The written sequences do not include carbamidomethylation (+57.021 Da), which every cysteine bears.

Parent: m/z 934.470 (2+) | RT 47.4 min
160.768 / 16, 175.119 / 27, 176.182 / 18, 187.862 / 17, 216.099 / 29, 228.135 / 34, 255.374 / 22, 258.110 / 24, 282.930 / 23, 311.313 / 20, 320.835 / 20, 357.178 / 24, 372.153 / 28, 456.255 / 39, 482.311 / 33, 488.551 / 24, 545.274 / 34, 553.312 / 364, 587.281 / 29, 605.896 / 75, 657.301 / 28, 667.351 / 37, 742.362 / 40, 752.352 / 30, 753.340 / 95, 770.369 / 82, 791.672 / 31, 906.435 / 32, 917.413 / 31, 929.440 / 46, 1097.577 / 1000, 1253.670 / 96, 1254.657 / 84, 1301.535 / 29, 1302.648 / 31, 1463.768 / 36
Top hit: LNEQEGVPSVFNPPPSR picked at isotope +1
Reliability: 90%
Alternative assignments: nothing close
Calculated monoisotopic mass: 1865.9272 Da; Intensity explained: 73%; From protein: FAS-associated factor 2 (FAF2, Q96CS3); Observed mass: 1866.925 Da (M+1 peak); Order not fixed by the main ion series: L1-N2, Q4-E5, G6-V7, P8-F11, P14-S16
Identified fragments: 1097.58 = y10 | 553.31 = y5 | 1253.67 = y12 | 753.34 = b7-NH3 | 770.37 = b7 | 456.26 = y4 | 667.35 = y6 | 228.14 = b2 | 545.27 = int. PSVFN | 752.35 = b7-H2O | 372.15 = int. NEQ | 175.12 = y1 | 258.11 = int. EQ | 357.18 = b3

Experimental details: The sample was prepared from Homo sapiens. The peptides come from proteins digested with trypsin. Ion dissociation was performed by HCD.